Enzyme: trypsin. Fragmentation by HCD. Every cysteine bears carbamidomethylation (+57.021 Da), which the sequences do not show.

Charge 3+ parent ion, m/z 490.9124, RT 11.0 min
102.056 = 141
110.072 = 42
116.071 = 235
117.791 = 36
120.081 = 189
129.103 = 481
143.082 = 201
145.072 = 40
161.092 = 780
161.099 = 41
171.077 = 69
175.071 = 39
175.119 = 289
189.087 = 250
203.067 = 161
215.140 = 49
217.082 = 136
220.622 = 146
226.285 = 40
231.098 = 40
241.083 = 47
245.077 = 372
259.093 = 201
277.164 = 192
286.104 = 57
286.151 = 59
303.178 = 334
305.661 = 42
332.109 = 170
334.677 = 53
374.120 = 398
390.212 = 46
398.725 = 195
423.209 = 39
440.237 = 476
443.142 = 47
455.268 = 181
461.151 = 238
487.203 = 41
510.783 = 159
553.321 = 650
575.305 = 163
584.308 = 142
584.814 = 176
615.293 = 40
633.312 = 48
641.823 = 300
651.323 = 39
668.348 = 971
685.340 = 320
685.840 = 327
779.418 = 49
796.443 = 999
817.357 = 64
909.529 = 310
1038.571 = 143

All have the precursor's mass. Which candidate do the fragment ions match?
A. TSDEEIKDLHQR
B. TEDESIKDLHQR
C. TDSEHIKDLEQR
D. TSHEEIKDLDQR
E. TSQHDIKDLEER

Result: A, TSDEEIKDLHQR. Compare the matched b and y ions: 17 for A, 14 for B, 6 for C, 5 for D and 4 for E.

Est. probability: 0.99
Assigned peaks: 796.44 y6+, 668.35 y5+, 161.09 a2+, 553.32 y4+, 440.24 y3+, 374.12 internal DEE, 245.08 internal DE, 303.18 y2+, 685.84 y11++ 13C, 685.34 y11++, 909.53 y7+, 641.82 y10++, 175.12 y1+, 189.09 b2+, 461.15 internal SDEE, 259.09 internal EE, 398.73 y6++, 277.16 y4++, 455.27 y7++, 584.81 y9++ 13C, 332.11 internal SDE, 575.31 y9-H2O++, 203.07 internal SD, 510.78 y8-H2O++, 220.62 y3++, 1038.57 y8+, 584.31 y9++, 102.06 Imm-E, 217.08 internal DE-CO, 171.08 b2-H2O+, 286.15 y2-NH3+, 286.10 b3-H2O+, 334.68 y5++, 779.42 y6-NH3+, 633.31 y10-NH3++, 241.08 internal EE-H2O, 390.21 y6-NH3++, 110.07 Imm-H, 487.20 internal DEEI, 231.10 internal EE-CO, 423.21 y3-NH3+, 175.07 internal SD-CO, 651.32 y5-NH3+